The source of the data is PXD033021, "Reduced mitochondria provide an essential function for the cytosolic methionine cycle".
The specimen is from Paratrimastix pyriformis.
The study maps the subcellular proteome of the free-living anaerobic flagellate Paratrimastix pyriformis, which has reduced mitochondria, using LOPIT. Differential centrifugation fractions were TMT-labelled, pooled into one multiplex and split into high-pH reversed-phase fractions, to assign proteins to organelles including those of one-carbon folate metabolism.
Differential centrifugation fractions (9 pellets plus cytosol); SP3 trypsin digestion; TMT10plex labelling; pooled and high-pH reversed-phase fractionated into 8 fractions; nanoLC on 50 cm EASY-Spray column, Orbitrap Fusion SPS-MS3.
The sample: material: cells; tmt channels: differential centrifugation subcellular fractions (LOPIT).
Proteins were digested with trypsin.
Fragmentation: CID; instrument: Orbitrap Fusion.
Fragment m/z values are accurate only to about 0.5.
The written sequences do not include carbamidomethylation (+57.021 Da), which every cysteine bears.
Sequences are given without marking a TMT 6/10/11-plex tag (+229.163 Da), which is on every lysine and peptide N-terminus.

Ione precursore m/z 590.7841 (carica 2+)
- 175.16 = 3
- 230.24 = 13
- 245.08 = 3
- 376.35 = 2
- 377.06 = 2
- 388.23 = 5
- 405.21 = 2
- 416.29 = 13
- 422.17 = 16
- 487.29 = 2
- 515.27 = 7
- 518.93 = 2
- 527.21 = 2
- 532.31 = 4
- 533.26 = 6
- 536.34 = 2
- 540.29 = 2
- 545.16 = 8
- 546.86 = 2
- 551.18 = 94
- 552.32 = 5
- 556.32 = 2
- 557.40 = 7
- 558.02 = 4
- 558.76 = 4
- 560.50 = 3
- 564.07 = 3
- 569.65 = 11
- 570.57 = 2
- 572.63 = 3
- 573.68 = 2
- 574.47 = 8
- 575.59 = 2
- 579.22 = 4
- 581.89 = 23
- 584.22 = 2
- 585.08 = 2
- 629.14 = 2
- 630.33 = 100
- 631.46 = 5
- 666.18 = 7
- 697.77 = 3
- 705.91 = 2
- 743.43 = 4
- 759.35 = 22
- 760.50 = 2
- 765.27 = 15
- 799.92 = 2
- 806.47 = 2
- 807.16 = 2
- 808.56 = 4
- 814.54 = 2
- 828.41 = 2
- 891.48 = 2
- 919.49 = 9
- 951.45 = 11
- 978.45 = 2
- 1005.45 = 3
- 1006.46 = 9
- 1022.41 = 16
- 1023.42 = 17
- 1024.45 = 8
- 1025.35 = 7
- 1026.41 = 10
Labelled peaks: 175.16 = y1 +R, 422.17 = y3 +CS, 551.18 = y4 +E, 666.18 = y5 +D, 765.27 = y6 +V, 416.29 = b1 +W, 515.27 = b2 +V, 630.33 = b3 +D, 759.35 = b4 +E, 919.49 = b5 +C, 1006.46 = b6 +S, 245.08 = y2-NH3, 405.21 = y3-NH3, 533.26 = y4-H2O, 388.23 = a1, 487.29 = a2, 581.89 = precursor-H2O(2+), 552.32 = y4 13C, 631.46 = b3 13C, 760.50 = b4 13C
ID: WVDECSR
Assignment confidence: 99%
Modifications: only the fixed ones | Calculated monoisotopic mass: 1179.5545 Da | Error: -0.8 ppm | Backbone bonds with an ion: 6 of 6 | Organism: Paratrimastix pyriformis | Measured neutral mass: 1179.554 Da